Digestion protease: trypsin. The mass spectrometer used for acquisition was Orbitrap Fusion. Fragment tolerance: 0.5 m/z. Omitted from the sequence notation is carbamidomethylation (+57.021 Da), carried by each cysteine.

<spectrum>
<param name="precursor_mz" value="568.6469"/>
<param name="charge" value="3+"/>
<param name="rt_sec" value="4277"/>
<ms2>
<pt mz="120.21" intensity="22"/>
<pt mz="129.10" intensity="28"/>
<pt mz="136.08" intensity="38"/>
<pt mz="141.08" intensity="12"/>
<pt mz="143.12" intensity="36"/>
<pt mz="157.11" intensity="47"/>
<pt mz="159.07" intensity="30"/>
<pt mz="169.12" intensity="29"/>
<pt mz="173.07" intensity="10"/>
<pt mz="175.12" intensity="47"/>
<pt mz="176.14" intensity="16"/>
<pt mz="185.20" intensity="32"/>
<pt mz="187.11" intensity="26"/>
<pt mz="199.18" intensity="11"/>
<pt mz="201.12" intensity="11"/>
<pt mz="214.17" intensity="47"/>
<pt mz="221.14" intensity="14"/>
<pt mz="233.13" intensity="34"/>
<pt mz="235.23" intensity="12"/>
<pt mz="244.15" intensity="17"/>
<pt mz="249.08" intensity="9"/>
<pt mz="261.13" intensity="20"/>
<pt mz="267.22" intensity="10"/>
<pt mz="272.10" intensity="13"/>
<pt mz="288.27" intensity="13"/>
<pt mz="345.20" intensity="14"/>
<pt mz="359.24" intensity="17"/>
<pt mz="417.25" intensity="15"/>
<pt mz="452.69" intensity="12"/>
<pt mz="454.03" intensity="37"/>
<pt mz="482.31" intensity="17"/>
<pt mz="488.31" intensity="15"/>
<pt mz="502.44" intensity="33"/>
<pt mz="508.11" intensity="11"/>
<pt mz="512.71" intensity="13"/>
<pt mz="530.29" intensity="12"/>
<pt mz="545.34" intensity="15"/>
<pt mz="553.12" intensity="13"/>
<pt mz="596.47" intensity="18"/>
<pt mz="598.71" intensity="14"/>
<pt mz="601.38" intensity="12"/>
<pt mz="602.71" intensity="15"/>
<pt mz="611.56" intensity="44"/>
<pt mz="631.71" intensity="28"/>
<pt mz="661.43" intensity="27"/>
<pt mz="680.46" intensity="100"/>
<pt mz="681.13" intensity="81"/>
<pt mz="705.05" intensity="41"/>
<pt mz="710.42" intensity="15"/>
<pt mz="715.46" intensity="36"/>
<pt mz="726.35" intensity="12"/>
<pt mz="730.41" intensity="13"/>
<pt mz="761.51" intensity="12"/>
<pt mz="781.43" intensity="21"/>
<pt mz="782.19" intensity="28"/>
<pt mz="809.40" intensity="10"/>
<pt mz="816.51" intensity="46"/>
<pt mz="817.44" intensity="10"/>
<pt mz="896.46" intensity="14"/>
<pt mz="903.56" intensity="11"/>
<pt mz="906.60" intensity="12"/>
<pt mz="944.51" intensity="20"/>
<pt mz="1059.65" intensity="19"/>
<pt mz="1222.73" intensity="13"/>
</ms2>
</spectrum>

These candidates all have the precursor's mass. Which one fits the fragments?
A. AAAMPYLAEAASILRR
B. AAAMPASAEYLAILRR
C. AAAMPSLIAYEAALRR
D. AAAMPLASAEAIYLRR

The answer is B. The b and y ions that match come to 9 for A, 11 for B, 9 for C and 8 for D.

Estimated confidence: high, 99%
Peak annotations:
136.08	imm. Y
143.12	b2
157.11	y1-H2O
175.12	y1
214.17	b3
345.20	b4
454.03	y12+++
482.31	b10++
545.34	y15+++
553.12	y9++
596.47	y10++
680.46	y12++
781.43	y14++